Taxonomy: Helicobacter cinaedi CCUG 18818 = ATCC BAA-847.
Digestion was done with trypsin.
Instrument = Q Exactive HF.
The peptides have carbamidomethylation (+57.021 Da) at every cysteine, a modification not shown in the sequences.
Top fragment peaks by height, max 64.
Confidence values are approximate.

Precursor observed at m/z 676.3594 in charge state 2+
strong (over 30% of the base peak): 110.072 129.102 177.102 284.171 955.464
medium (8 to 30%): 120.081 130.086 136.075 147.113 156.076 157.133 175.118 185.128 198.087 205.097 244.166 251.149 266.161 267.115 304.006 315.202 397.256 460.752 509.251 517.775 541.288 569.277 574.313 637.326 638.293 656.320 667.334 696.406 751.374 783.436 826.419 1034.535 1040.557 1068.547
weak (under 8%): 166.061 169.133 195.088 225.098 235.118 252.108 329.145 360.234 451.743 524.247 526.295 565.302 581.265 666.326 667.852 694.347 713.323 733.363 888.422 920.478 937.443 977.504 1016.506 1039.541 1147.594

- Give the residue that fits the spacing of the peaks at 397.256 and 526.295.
  The residue matching the gap of 129.039 is glutamate (E), residue mass 129.043.

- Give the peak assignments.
  110.07	immonium H
120.08	immonium F
129.10	y1-H2O
130.09	y1-NH3
147.11	y1
177.10	a2
195.09	int. GH
205.10	b2
225.10	int. HS
251.15	int. IH
252.11	int. GGH
266.16	y2-H2O
284.17	y2
397.26	y3
451.74	y8-H2O 2+
460.75	y8 2+
509.25	y10-NH3 2+
517.78	y10 2+
526.30	y4
541.29	a6
565.30	y11-H2O 2+
569.28	b6
574.31	y11 2+
656.32	b7
667.85	prec-NH3 2+
696.41	y6
783.44	y7
826.42	b9
937.44	b10-H2O
955.46	b10
977.50	y9
1034.54	y10
1040.56	a11
1068.55	b11

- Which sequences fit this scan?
  GFLGGHSGIEIHK
Confidence in the match: firm

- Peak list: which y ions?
  y1, y2, y3, y4, y6, y7, y8, y9, y10 and y11.

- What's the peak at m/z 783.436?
  m/z 783.436 is y7: the last 7 residues (SGIEIHK), charge 1+.

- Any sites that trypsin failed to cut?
  None present.

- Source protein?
  Aminoacyl-histidine dipeptidase (pepD, A0AAI8QH35), residues 193 to 205.